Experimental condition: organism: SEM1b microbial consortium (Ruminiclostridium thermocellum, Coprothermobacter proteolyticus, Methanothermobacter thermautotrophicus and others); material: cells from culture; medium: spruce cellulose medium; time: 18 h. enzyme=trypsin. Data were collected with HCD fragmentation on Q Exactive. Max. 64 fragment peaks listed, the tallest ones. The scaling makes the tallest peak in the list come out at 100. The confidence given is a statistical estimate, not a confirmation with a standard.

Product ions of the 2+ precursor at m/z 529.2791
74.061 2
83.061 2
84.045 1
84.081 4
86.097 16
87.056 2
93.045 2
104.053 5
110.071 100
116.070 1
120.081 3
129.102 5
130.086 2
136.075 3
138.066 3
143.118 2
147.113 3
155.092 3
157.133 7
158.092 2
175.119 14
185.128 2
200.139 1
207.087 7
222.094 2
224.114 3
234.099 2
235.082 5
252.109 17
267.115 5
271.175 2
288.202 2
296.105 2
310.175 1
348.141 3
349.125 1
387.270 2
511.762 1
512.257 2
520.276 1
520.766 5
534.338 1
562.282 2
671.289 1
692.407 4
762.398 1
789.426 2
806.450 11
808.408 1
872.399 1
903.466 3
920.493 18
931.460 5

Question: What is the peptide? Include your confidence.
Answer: HNNGTFVLR 99%

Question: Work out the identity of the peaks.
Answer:
74.061 imm T
86.097 imm L/I
87.056 imm N
110.071 imm H
120.081 imm F
158.092 y1-NH3
175.119 y1
224.114 a2
234.099 b2-H2O
235.082 b2-NH3
252.109 b2
271.175 y2-NH3
288.202 y2
348.141 b3-H2O
349.125 b3-NH3
387.270 y3
520.276 p-H2O^2+
520.766 p-NH3^2+
534.338 y4
671.289 b6
692.407 y6
789.426 y7-NH3
806.450 y7
903.466 y8-NH3
920.493 y8

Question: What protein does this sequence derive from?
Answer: Glutamate--tRNA ligase (gltX, F4LWU9, Tepidanaerobacter acetatoxydans), residues 34 to 42.

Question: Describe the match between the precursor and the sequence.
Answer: Calculation gives m/z 529.2805, hence an error of -2.7 ppm.

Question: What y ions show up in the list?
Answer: y1, y2, y3, y4, y6, y7 and y8.

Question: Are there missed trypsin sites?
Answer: It has none.